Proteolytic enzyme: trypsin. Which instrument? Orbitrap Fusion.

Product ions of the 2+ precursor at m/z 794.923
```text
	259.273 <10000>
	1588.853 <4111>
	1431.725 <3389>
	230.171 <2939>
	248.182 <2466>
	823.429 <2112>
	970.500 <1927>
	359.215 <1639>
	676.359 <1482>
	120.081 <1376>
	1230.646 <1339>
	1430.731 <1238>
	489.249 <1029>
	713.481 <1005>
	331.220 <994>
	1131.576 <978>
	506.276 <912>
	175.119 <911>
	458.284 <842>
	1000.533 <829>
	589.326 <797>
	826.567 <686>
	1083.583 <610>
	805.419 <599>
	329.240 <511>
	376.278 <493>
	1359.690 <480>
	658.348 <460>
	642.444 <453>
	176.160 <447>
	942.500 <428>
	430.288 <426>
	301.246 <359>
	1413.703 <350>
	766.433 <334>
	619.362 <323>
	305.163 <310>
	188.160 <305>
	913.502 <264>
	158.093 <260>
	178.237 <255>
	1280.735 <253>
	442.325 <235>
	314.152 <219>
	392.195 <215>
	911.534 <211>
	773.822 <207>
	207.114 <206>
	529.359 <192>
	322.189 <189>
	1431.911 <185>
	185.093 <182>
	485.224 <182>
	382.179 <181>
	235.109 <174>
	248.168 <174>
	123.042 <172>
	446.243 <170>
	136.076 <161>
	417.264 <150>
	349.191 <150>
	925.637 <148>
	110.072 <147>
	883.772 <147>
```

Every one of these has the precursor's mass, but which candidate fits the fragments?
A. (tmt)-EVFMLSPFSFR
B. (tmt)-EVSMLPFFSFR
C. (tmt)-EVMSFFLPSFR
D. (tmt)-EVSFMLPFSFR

C, that is, (tmt)-EVMSFFLPSFR. Count of matched b and y ions: 6 for A, 8 for B, 16 for C and 8 for D.

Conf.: 0.99
Interpreted peaks:
imm. F	120.081
y1-17	158.093
y1	175.119
intact tag	230.171
y2-17	305.163
y2	322.189
a1	331.220
b1	359.215
internal SFF	382.179
y3-17	392.195
a2	430.288
b2	458.284
y4-17	489.249
y4	506.276
b3	589.326
y5	619.362
b4-18	658.348
b4	676.359
y6	766.433
b5-18	805.419
b5	823.429
y7	913.502
a6	942.500
b6	970.500
y8	1000.533
b7	1083.583
y9	1131.576
y10	1230.646
precursor	1588.853